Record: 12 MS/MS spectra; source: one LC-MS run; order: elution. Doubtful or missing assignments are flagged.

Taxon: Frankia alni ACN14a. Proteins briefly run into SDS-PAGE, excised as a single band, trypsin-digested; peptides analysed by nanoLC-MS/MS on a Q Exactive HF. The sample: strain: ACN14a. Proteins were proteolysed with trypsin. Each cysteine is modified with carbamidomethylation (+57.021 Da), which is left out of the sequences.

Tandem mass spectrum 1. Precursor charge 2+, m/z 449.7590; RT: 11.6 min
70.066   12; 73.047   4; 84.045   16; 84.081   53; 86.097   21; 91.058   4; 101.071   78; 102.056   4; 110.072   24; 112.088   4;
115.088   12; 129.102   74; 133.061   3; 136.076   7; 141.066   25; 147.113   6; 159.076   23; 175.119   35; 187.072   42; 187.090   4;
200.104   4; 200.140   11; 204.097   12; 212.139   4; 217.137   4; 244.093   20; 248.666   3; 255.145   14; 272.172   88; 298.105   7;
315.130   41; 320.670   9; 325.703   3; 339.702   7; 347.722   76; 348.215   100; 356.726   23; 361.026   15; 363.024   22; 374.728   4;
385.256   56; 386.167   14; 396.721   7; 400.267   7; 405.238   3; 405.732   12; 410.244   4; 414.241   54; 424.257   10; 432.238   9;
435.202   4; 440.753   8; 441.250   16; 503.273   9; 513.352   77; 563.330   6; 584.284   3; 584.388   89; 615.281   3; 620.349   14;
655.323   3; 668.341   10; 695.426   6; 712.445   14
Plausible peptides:
- ADQAKLPR | near certain, 99%
Peak identities: 70.066 is immonium P, 84.045 is immonium Q-17, 84.081 is immonium K-17, 86.097 is immonium L/I, 101.071 is immonium Q, 112.088 is immonium R-17, 159.076 is a2, 175.119 is y1, 187.072 is b2, 200.104 is internal QA, 200.140 is internal AK, 244.093 is internal DQ, 248.666 is y4-17^2+, 255.145 is y2-17, 272.172 is y2, 298.105 is b3-17, 315.130 is b3, 348.215 is y6-17^2+, 356.726 is y6^2+, 385.256 is y3, 386.167 is b4, 405.238 is y7-18^2+, 405.732 is y7-17^2+, 414.241 is y7^2+, 440.753 is parent-18^2+, 441.250 is parent-17^2+, 513.352 is y4, 584.388 is y5, 695.426 is y6-17, 712.445 is y6

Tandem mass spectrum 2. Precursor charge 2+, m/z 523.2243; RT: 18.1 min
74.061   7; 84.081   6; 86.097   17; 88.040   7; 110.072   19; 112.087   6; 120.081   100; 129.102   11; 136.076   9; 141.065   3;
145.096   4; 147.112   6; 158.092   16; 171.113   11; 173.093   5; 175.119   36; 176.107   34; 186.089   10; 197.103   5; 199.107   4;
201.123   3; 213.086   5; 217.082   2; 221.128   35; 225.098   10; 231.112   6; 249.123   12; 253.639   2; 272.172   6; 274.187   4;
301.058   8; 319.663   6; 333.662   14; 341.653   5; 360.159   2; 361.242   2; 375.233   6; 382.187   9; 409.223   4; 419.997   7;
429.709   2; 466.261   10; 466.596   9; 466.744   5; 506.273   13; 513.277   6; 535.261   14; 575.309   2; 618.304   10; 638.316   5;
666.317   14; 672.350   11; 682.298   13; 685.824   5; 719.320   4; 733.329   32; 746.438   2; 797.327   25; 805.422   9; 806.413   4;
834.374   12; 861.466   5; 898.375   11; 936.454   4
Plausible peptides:
- FTDM[Oxidation]CTVR | near certain, 99%
Peak identities: 74.061 is immonium T, 88.040 is immonium D, 112.087 is immonium R-17, 120.081 is immonium F, 158.092 is y1-17, 175.119 is y1, 201.123 is internal TV, 217.082 is internal TD, 221.128 is a2, 231.112 is b2-18, 249.123 is b2, 274.187 is y2, 341.653 is y5^2+, 375.233 is y3, 535.261 is y4, 618.304 is y5-64, 682.298 is y5, 733.329 is y6-64, 797.327 is y6, 834.374 is y7-64, 898.375 is y7

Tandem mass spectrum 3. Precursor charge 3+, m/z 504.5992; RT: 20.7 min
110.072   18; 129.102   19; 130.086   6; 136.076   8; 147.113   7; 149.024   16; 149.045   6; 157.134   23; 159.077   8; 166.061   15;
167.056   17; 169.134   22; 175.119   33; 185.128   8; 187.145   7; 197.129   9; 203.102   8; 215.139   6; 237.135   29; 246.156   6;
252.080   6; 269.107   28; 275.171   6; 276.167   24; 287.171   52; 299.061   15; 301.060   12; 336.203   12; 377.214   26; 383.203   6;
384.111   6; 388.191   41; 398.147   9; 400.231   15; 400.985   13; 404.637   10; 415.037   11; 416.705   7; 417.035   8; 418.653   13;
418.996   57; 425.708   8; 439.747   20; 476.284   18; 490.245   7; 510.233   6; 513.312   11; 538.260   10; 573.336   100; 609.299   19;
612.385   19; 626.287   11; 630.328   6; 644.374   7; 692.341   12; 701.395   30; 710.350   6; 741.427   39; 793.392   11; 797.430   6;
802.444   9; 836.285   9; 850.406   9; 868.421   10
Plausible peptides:
- VHVSDATTGAPVTTR | near certain, 99%
Peak identities: 110.072 is immonium H, 159.077 is internal TG, 169.134 is internal PV-28, 175.119 is y1, 197.129 is internal PV, 203.102 is internal TT, 237.135 is b2, 276.167 is y2, 287.171 is y5^2+, 336.203 is b3, 377.214 is y3, 425.708 is b9-18^2+, 476.284 is y4, 538.260 is b5, 573.336 is y5, 609.299 is b6, 644.374 is y6, 692.341 is b7-18, 701.395 is y7, 710.350 is b7, 793.392 is b8-18, 802.444 is y8, 850.406 is b9-18, 868.421 is b9

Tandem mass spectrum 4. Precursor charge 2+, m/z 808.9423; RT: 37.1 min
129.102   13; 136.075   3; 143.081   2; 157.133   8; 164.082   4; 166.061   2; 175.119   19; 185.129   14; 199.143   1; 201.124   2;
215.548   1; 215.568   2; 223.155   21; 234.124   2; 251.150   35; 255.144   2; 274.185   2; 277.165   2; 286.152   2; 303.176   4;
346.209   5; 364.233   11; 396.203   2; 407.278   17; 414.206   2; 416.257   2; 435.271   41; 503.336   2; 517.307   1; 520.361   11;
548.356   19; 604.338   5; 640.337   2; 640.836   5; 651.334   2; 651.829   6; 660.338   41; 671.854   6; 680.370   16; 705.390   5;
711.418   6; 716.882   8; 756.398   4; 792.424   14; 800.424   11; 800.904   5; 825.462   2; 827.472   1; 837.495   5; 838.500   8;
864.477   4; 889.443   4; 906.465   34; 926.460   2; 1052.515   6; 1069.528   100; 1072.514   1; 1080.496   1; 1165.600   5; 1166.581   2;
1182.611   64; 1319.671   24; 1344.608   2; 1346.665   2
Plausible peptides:
- ALIHLYNSTSTLQR | near certain, 99%
Peak identities: 136.075 is immonium Y, 157.133 is a2, 175.119 is y1, 185.129 is b2, 223.155 is internal IH-28, 251.150 is internal IH, 286.152 is y2-17, 303.176 is y2, 364.233 is internal LIH, 407.278 is a4, 416.257 is y3, 435.271 is b4, 517.307 is y4, 520.361 is a5, 548.356 is b5, 604.338 is y5, 651.334 is y11-18^2+, 651.829 is y11-17^2+, 660.338 is y11^2+, 705.390 is y6, 711.418 is b6, 716.882 is y12^2+, 792.424 is y7, 800.424 is parent-17^2+, 825.462 is b7, 889.443 is y8-17, 906.465 is y8, 1069.528 is y9, 1182.611 is y10, 1319.671 is y11

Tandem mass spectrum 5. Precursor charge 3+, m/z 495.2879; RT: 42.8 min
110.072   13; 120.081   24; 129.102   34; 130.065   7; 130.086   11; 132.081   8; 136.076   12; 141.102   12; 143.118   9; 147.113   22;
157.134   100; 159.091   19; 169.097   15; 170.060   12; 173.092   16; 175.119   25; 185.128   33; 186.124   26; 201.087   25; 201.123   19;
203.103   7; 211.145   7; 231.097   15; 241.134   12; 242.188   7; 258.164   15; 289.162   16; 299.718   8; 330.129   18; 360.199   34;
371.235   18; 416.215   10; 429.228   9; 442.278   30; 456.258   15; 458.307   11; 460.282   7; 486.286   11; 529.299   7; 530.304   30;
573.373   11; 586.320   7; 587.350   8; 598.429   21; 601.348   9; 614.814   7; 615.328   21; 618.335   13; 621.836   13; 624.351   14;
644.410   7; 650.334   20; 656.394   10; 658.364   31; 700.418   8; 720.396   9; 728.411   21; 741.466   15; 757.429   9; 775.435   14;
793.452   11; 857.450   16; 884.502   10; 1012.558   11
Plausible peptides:
- WVTELQEPILKK | toss-up, 60%
- another sequence or form | toss-up, 40%
Peak identities: 129.102 is y1-18, 130.086 is y1-17, 147.113 is y1, 159.091 is immonium W, 258.164 is a2, 299.718 is y5^2+, 598.429 is y5

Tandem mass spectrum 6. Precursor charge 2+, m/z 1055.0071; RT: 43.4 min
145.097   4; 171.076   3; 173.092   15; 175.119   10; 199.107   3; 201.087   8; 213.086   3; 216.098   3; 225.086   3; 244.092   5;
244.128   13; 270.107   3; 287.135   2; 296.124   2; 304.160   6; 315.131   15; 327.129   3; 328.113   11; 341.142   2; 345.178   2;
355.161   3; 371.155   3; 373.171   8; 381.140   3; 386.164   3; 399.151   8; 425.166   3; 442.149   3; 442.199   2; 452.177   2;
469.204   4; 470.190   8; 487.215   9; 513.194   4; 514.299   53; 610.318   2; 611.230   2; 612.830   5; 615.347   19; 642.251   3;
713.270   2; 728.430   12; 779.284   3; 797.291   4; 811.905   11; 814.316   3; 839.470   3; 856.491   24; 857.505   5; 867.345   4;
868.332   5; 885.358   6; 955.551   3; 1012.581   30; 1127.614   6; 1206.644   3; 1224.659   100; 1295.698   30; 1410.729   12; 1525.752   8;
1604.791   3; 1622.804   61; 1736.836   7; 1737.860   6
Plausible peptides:
- TAAENPDDAPDGVQLTPIER | near certain, 99%
Peak identities: 145.097 is a2, 173.092 is b2, 175.119 is y1, 199.107 is internal TP, 201.087 is internal AE, 213.086 is internal PD, 216.098 is internal EN-28, 244.092 is internal EN, 244.128 is b3, 270.107 is internal PDG, 287.135 is y2-17, 304.160 is y2, 315.131 is internal AEN, 327.129 is internal NPD, 328.113 is internal PDD, 345.178 is a4, 355.161 is b4-18, 373.171 is b4, 386.164 is internal AAEN, 399.151 is internal PDDA, 469.204 is b5-18, 470.190 is b5-17, 487.215 is b5, 514.299 is y4, 610.318 is internal PDGVQL, 611.230 is internal PDDAPD, 612.830 is y11^2+, 615.347 is y5, 728.430 is y6, 797.291 is b8-17, 811.905 is y15^2+, 814.316 is b8, 839.470 is y7-17, 856.491 is y7, 867.345 is b9-18, 868.332 is b9-17, 885.358 is b9, 955.551 is y8, 1012.581 is y9, 1127.614 is y10, 1206.644 is y11-18, 1224.659 is y11, 1295.698 is y12, 1410.729 is y13, 1525.752 is y14, 1604.791 is y15-18, 1622.804 is y15, 1736.836 is y16

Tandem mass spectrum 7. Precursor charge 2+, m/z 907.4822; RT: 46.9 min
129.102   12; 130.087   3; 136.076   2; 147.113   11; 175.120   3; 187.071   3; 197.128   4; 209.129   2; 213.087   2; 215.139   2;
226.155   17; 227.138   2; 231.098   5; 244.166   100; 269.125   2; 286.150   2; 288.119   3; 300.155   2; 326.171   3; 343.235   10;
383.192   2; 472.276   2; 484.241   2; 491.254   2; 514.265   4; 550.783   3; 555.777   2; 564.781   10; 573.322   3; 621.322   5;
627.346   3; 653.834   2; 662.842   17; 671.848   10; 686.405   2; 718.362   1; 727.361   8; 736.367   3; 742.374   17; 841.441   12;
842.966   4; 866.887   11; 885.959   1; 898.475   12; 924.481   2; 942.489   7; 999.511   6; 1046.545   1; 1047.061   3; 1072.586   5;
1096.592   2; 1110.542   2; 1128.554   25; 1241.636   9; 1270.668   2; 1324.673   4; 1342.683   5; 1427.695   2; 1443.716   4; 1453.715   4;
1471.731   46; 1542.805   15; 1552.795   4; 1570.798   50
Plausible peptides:
- ERVELDVTGELTEVPK | near certain, 99%
Peak identities: 129.102 is y1-18, 130.087 is y1-17, 147.113 is y1, 187.071 is internal GE, 197.128 is internal VP, 213.087 is internal TE-18, 215.139 is internal LT, 226.155 is y2-18, 227.138 is y2-17, 231.098 is internal TE, 244.166 is y2, 269.125 is b2-17, 286.150 is b2, 288.119 is internal TGE, 300.155 is internal GEL, 326.171 is internal EVP, 343.235 is y3, 472.276 is y4, 491.254 is b9-18^2+, 514.265 is b4, 555.777 is b10-18^2+, 564.781 is b10^2+, 573.322 is y5, 621.322 is b11^2+, 627.346 is b5, 662.842 is b12-18^2+, 671.848 is b12^2+, 686.405 is y6, 727.361 is b13-18^2+, 736.367 is b13^2+, 742.374 is b6, 841.441 is b7, 842.966 is y15^2+, 898.475 is parent-18^2+, 924.481 is b8-18, 942.489 is b8, 999.511 is b9, 1072.586 is y10, 1110.542 is b10-18, 1128.554 is b10, 1241.636 is b11, 1324.673 is b12-18, 1342.683 is b12, 1453.715 is b13-18, 1471.731 is b13, 1542.805 is a14, 1552.795 is b14-18, 1570.798 is b14

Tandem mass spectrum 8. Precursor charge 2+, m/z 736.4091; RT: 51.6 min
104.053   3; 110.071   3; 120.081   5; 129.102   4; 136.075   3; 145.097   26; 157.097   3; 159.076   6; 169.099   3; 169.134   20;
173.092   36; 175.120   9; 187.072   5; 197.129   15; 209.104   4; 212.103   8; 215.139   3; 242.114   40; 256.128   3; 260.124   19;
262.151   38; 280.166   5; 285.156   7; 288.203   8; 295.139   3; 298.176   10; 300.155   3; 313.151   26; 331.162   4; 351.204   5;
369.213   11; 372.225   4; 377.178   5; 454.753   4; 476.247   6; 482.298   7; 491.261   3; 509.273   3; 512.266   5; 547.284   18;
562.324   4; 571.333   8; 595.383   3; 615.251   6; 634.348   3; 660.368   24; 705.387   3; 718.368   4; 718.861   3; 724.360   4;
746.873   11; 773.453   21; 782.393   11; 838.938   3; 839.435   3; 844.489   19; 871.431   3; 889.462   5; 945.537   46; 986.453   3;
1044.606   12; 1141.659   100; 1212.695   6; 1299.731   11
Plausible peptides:
- TASAPVTAILAVDSR | near certain, 99%
Peak identities: 145.097 is a2, 159.076 is internal AS, 169.099 is internal AP, 169.134 is internal PV-28, 173.092 is b2, 175.120 is y1, 197.129 is internal PV, 242.114 is b3-18, 256.128 is internal SAP, 260.124 is b3, 262.151 is y2, 280.166 is internal PVT-18, 298.176 is internal PVT, 313.151 is b4-18, 331.162 is b4, 369.213 is internal APVT, 377.178 is y3, 476.247 is y4, 482.298 is internal PVTAI, 509.273 is b6-18, 547.284 is y5, 562.324 is y11-18^2+, 571.333 is y11^2+, 595.383 is internal PVTAIL, 660.368 is y6, 773.453 is y7, 844.489 is y8, 945.537 is y9, 1044.606 is y10, 1141.659 is y11, 1212.695 is y12, 1299.731 is y13

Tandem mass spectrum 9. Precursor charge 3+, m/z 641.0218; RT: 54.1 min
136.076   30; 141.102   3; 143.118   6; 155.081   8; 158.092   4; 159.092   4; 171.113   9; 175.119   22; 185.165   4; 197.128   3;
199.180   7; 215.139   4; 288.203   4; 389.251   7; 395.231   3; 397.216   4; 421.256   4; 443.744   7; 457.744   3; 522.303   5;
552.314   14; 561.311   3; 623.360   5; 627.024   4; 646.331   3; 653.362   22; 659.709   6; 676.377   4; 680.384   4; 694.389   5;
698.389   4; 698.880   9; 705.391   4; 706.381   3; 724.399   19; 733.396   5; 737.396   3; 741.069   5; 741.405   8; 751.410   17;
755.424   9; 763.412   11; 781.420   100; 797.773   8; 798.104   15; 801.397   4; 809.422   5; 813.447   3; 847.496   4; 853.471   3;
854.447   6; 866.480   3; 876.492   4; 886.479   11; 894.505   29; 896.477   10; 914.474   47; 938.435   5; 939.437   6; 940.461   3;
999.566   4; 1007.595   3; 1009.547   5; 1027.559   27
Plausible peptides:
- GILHTTAGYLLGATYTLR | near certain, 99%
Peak identities: 136.076 is immonium Y, 143.118 is a2, 158.092 is y1-17, 171.113 is b2, 175.119 is y1, 197.128 is internal TL-18, 215.139 is internal TL, 288.203 is y2, 389.251 is y3, 421.256 is b4, 457.744 is b9^2+, 522.303 is b5, 552.314 is y4, 653.362 is y5, 676.377 is b7-18, 694.389 is b7, 724.399 is y6, 733.396 is b8-18, 751.410 is b8, 763.412 is y7-18, 781.420 is y7, 876.492 is y8-18, 886.479 is a9, 894.505 is y8, 914.474 is b9, 999.566 is a10, 1007.595 is y9, 1009.547 is b10-18, 1027.559 is b10

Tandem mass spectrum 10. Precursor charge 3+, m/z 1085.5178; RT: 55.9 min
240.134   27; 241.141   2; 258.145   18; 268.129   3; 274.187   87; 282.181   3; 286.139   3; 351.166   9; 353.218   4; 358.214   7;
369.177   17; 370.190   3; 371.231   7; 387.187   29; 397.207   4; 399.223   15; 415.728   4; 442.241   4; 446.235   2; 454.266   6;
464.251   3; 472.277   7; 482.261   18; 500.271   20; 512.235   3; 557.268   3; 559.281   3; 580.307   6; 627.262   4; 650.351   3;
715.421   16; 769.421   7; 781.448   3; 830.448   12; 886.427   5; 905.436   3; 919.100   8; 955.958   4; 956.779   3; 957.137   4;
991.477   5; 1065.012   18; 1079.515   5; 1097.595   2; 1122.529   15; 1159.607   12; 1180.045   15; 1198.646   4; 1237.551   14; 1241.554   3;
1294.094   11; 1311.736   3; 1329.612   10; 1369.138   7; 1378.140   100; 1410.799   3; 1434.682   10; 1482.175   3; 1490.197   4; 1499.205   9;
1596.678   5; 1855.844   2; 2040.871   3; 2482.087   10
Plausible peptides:
- EKELPALDDDFATTASEFDTLDDLRGDVR | near certain, 99%
Peak identities: 240.134 is b2-18, 258.145 is b2, 274.187 is y2, 282.181 is internal LPA, 353.218 is internal KEL-18, 358.214 is y6^2+, 369.177 is b3-18, 371.231 is internal KEL, 387.187 is b3, 397.207 is internal PALD, 415.728 is y7^2+, 442.241 is internal DLRG, 446.235 is y4, 472.277 is a4, 482.261 is b4-18, 500.271 is b4, 512.235 is internal PALDD, 580.307 is y10^2+, 627.262 is internal PALDDD, 650.351 is b6-18, 715.421 is y6, 781.448 is b7, 830.448 is y7, 905.436 is y16^2+, 955.958 is y17^2+, 991.477 is y18^2+, 1065.012 is y19^2+, 1079.515 is parent-18^3+, 1122.529 is y20^2+, 1159.607 is y10, 1180.045 is y21^2+, 1237.551 is y22^2+, 1294.094 is y23^2+, 1329.612 is y24^2+, 1369.138 is y25-18^2+, 1378.140 is y25^2+, 1434.682 is y26^2+, 1482.175 is b27-18^2+, 1490.197 is y27-18^2+, 1499.205 is y27^2+
Probable co-eluting peptide: NSEISEVVLTNTLPLPSEAR, charge 2, m/z 1085.08; its peaks: 559.281 is y5, 769.421 is y7, 1097.595 is y10, 1198.646 is y11, 1410.799 is y13

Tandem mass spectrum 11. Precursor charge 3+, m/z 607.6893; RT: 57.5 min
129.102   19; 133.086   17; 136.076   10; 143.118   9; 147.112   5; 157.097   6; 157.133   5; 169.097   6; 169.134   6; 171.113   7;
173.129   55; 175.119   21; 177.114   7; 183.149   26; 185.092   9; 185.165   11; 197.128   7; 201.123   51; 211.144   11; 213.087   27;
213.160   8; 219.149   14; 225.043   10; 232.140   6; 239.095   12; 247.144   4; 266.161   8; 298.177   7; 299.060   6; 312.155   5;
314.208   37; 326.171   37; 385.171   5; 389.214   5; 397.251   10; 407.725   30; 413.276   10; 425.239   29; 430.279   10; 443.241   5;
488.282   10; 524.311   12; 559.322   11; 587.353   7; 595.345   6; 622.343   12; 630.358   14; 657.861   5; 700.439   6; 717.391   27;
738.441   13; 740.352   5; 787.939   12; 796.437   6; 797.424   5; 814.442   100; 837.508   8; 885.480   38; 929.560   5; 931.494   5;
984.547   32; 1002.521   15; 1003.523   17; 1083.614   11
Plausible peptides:
- SLLVPDIVVAPSAEVVGR | near certain, 99%
Peak identities: 129.102 is internal VG-28, 143.118 is internal VA-28, 157.097 is internal VG, 169.097 is internal AP, 169.134 is internal VP-28, 171.113 is internal VA, 173.129 is a2, 175.119 is y1, 185.092 is internal PS, 185.165 is internal LV-28, 197.128 is internal VP, 201.123 is b2, 213.087 is internal PD, 213.160 is internal LV, 232.140 is y2, 312.155 is internal VPD, 314.208 is b3, 326.171 is internal PDI, 385.171 is internal PSAE, 407.725 is y8^2+, 413.276 is b4, 425.239 is internal LVPD, 430.279 is y4, 443.241 is y9^2+, 524.311 is internal PDIVV, 559.322 is y5, 595.345 is internal PDIVVA, 630.358 is y6, 717.391 is y7, 738.441 is b7, 796.437 is y8-18, 814.442 is y8, 837.508 is b8, 885.480 is y9, 984.547 is y10, 1083.614 is y11

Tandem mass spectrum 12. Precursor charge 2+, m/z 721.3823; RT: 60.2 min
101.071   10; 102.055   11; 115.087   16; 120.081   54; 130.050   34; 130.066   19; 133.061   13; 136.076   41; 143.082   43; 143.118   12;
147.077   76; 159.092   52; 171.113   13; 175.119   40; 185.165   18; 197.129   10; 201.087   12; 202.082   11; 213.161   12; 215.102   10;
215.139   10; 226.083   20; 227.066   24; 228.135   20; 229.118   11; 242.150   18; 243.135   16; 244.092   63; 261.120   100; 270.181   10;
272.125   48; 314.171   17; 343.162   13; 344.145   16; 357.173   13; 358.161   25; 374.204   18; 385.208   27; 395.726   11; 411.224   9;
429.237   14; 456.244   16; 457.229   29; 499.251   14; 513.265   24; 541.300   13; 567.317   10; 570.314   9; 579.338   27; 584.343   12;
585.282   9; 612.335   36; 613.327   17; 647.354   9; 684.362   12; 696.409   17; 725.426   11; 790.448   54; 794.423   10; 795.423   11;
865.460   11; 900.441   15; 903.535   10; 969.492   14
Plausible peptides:
- AAELAGVLEDVINQ | near certain, 99%
Peak identities: 101.071 is immonium Q, 102.055 is immonium E, 115.087 is a2, 130.050 is y1-17, 143.082 is b2, 147.077 is y1, 228.135 is internal AGV, 242.150 is internal LAG, 244.092 is y2-17, 261.120 is y2, 270.181 is internal GVL, 272.125 is b3, 314.171 is internal AEL, 344.145 is internal EDV, 358.161 is internal LED, 374.204 is y3, 385.208 is b4, 456.244 is b5, 457.229 is internal VLED, 513.265 is b6, 584.343 is a7, 612.335 is b7, 725.426 is b8, 969.492 is b10